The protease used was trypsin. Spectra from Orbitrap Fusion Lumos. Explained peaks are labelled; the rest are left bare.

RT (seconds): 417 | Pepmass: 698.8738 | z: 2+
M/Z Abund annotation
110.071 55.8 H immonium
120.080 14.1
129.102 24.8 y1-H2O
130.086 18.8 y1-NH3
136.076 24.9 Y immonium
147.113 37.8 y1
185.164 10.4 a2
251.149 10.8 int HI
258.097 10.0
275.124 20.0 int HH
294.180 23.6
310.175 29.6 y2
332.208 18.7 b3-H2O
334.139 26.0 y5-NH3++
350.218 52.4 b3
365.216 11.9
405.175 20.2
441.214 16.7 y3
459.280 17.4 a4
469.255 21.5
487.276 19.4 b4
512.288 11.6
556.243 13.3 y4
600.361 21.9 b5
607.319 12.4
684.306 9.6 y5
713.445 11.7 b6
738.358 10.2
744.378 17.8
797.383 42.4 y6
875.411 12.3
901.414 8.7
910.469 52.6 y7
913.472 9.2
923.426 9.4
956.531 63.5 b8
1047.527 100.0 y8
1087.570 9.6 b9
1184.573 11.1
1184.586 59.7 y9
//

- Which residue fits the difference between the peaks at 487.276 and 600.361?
  Gap of 113.085 observed, consistent with residue mass 113.084 for leucine or isoleucine (L/I).

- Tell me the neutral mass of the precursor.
  The neutral mass is 1395.733 Da, from (m/z − 1.00728) × 2.

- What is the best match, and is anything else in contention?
  1. LVHHILQDMYK - 99%

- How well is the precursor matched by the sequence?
  The calculated m/z comes out at 698.8739, for an error of -0.2 ppm.

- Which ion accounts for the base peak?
  The annotation at m/z 1047.527 is y8, which stands for the last 8 residues (HILQDMYK), charge 1+.

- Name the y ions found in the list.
  y1, y2, y3, y4, y5, y6, y7, y8 and y9.